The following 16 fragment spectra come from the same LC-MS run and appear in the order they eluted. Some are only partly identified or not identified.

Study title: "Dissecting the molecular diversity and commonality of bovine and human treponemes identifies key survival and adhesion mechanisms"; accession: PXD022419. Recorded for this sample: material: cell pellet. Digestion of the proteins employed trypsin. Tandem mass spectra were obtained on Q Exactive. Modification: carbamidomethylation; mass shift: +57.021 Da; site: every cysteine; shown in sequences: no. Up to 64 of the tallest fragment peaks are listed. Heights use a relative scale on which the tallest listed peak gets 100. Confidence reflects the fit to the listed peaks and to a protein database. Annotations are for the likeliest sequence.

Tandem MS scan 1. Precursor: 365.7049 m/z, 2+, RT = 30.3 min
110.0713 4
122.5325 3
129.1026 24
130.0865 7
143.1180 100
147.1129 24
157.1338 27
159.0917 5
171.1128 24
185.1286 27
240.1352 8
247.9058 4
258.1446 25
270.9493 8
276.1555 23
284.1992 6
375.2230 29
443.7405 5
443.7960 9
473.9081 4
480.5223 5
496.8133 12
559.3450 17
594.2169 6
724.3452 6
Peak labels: none
Assignment: no reliable match

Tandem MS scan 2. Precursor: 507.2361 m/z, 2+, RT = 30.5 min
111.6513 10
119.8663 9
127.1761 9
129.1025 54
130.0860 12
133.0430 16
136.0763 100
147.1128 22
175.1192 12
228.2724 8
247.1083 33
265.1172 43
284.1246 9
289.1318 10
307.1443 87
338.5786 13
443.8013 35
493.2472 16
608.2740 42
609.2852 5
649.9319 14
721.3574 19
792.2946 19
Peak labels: 129.10 y1-H2O; 130.09 y1-NH3; 133.04 immonium C(cam); 136.08 immonium Y; 147.11 y1; 265.12 a2; 289.13 y2-H2O; 307.14 y2; 493.25 y4; 608.27 y5; 721.36 y6
Assignment: EYIDSVCK
Match probability: 0.95
Competing matches: none
Chemical formula: C43H68N10O16S

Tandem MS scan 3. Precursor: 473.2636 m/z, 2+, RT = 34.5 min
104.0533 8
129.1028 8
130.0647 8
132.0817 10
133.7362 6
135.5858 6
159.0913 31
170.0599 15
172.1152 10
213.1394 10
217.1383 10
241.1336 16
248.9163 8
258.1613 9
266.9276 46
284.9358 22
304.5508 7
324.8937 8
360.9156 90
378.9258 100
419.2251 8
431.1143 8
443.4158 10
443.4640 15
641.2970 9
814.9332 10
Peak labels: none
Assignment: unidentified

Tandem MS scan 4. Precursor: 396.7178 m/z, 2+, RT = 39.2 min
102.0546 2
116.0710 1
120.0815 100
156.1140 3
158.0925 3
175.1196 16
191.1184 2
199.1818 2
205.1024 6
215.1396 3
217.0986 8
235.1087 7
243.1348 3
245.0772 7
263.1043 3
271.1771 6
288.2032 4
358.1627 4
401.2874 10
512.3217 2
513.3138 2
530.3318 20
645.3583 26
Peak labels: none
Assignment: not identified

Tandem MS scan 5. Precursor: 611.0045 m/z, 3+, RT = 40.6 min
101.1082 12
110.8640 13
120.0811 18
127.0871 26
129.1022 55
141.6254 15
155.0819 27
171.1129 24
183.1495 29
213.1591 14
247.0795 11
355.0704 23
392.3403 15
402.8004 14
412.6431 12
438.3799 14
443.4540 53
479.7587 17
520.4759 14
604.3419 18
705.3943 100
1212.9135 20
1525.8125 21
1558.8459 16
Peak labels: none
Assignment: unidentified

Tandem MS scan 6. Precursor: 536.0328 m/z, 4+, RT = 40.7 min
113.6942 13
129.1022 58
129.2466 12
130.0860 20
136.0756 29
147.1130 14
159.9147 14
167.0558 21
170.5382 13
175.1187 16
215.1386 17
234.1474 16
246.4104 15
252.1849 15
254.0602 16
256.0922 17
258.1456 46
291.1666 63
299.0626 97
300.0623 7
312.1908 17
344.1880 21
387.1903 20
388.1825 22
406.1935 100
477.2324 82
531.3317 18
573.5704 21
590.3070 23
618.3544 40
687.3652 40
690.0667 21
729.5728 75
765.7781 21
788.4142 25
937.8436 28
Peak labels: none
Assignment: unknown

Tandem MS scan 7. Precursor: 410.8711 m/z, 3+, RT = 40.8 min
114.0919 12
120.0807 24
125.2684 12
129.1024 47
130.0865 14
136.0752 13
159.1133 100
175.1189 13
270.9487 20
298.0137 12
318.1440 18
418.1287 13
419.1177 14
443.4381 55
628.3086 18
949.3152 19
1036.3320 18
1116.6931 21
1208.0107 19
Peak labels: none
Assignment: no peptide assigned

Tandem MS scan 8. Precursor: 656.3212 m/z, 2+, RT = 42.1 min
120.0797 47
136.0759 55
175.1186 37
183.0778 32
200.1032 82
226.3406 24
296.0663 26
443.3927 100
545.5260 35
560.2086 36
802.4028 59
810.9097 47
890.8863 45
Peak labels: none
Assignment: not identified

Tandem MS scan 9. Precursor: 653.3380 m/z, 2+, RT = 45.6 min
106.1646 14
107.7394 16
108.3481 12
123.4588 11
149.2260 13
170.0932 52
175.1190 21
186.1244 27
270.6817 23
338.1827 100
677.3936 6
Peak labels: none
Assignment: not identified

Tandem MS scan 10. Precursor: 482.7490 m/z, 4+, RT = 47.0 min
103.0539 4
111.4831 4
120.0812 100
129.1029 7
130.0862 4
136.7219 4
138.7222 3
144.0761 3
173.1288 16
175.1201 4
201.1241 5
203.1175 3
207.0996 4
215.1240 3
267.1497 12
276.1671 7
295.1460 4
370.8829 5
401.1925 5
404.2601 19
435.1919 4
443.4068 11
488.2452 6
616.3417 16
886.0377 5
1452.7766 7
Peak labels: none
Assignment: no peptide assigned

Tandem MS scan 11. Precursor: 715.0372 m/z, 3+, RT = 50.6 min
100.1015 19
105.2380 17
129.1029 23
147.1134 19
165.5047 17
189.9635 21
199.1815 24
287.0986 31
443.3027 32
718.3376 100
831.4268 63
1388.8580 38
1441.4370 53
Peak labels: none
Assignment: no reliable match

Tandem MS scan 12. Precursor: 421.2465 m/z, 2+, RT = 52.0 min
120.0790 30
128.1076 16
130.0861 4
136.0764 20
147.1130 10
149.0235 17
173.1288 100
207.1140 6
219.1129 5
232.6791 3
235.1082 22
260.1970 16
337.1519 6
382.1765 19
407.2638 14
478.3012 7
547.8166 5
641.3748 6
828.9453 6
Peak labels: 120.08 immonium F; 130.09 y1-NH3; 136.08 immonium Y; 147.11 y1; 173.13 a2; 207.11 int(YA-CO); 219.11 int(AF); 235.11 int(YA); 260.20 y2; 382.18 int(YAF); 407.26 y3; 478.30 y4; 641.37 y5
Assignment: SIYAFLK
Match probability: 0.95
Competing matches: none
Chemical formula: C42H64N8O10

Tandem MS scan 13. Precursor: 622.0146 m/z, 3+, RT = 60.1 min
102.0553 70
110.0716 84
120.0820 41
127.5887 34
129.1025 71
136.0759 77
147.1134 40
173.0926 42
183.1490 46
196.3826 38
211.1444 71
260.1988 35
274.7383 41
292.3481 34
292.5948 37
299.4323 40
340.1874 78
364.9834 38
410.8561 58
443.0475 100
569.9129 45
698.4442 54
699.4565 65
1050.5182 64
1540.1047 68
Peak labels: none
Assignment: none found

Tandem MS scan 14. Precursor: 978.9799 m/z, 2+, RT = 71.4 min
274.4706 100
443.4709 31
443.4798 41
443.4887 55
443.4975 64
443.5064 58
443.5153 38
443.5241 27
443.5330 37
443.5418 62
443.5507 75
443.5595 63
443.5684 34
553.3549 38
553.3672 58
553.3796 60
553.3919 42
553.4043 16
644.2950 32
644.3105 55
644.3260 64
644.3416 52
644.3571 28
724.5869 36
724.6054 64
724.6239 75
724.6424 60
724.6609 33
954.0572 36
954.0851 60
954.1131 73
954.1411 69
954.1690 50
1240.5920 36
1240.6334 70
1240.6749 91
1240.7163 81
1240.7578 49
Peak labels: none
Assignment: unassigned

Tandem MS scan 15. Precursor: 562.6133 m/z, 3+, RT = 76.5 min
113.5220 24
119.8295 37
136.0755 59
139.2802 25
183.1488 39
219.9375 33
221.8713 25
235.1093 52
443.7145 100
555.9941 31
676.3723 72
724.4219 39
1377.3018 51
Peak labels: none
Assignment: unidentified

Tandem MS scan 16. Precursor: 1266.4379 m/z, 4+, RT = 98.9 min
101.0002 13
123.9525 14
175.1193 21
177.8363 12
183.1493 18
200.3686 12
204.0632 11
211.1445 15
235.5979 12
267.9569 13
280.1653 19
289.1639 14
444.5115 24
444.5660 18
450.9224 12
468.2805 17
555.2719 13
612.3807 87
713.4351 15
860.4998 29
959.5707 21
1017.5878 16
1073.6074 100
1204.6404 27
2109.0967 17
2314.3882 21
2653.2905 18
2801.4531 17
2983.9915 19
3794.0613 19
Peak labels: none
Assignment: none found